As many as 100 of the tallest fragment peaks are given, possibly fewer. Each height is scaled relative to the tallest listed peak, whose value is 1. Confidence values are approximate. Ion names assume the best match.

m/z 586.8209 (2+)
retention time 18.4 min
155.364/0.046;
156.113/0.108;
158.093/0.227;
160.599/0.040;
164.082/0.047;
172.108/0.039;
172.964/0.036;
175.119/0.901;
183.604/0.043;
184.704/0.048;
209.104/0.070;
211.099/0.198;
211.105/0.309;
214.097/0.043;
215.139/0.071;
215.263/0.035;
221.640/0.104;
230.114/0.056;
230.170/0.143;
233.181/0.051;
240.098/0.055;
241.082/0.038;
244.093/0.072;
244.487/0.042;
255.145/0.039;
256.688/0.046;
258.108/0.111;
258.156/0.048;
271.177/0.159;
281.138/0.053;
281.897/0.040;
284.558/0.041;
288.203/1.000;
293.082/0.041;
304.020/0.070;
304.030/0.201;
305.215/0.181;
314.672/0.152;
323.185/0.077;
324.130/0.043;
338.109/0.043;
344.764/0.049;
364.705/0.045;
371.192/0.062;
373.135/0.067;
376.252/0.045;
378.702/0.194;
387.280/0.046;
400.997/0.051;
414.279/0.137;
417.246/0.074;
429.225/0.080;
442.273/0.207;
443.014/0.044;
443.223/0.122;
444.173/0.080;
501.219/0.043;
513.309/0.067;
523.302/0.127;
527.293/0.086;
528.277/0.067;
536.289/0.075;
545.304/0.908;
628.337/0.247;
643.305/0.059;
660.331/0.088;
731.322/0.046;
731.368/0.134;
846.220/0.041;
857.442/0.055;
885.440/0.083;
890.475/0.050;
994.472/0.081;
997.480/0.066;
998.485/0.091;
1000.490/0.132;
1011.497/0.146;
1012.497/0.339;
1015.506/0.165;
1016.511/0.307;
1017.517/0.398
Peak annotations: {"288.20": "y2", "545.30": "y4", "175.12": "y1", "628.34": "b3", "158.09": "y1-NH3", "442.27": "b1", "378.70": "b4++", "305.22": "cleaved tag", "271.18": "y2-NH3", "414.28": "a1", "731.37": "y6", "443.22": "b5++", "258.11": "QE internal", "660.33": "y5", "527.29": "y4-H2O", "885.44": "b5", "444.17": "ADQE internal", "417.25": "y3", "244.09": "DQ internal", "513.31": "b2", "528.28": "y4-NH3", "373.14": "DQE internal", "371.19": "QEI internal", "643.31": "y5-NH3", "230.11": "QE-CO internal", "240.10": "QE-H2O internal", "857.44": "a5"}
Best hit: [TMTpro]-HADQEIR (99%)
Calculated mass: 1171.6270 Da
Explained intensity: 53%
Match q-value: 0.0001
From protein: Major vault protein (Mvp, Q62667)
Organism: Rattus norvegicus
Measured neutral mass: 1171.627 Da
Order taken from the database: none

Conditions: Organism(s): Rattus norvegicus. Experimental condition: strain: Wistar (RjHan:WI), male; material: liver; fraction: 2. The protease used was trypsin. The instrument in this experiment was Q Exactive HF; ions were fragmented by HCD.